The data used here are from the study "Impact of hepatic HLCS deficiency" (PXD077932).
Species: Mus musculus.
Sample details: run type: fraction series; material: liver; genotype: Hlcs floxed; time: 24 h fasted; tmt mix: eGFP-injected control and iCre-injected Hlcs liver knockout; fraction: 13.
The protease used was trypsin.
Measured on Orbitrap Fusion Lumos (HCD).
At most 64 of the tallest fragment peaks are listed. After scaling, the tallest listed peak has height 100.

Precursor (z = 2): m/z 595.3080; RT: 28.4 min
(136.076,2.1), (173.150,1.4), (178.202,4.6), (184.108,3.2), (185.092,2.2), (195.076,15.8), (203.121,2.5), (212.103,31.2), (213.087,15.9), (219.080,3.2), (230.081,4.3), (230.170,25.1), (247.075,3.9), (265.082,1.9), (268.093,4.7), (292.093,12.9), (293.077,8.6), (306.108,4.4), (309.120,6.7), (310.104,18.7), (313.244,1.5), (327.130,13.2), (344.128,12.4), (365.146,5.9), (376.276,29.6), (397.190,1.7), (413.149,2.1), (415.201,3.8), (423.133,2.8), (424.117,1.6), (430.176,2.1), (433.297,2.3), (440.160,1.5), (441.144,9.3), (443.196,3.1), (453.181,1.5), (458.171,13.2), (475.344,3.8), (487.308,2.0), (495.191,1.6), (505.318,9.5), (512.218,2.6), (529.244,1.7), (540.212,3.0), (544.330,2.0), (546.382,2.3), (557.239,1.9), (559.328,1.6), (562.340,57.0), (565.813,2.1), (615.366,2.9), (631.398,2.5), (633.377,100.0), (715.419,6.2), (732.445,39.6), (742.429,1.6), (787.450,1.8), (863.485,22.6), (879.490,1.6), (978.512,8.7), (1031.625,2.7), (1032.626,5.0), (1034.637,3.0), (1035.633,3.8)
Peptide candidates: {"NPDMVAGEK(+229.16)": 0.99}
Mods: a TMT 6/10/11-plex tag on K9
Calculated mass: 1188.6012 Da
Error: +0.2 ppm
Matched intensity: 81%
Bond coverage: 7 of 8
Ions assigned:
a2 184.108
int(PD-CO) 185.092
b2-NH3 195.076
b2 212.103
int(PD) 213.087
int(DM-CO) 219.080
tag ion 230.170
int(DM) 247.075
b3-H2O 309.120
b3-NH3 310.104
b3 327.130
int(PDM) 344.128
y1 376.276
a4 430.176
b4-H2O 440.160
b4-NH3 441.144
int(PDMV) 443.196
b4 458.171
y2-H2O 487.308
y2 505.318
a5 529.244
b5-NH3 540.212
y3-H2O 544.330
b5 557.239
y3 562.340
y4-H2O 615.366
y4 633.377
y5-NH3 715.419
y5 732.445
y6 863.485
y7 978.512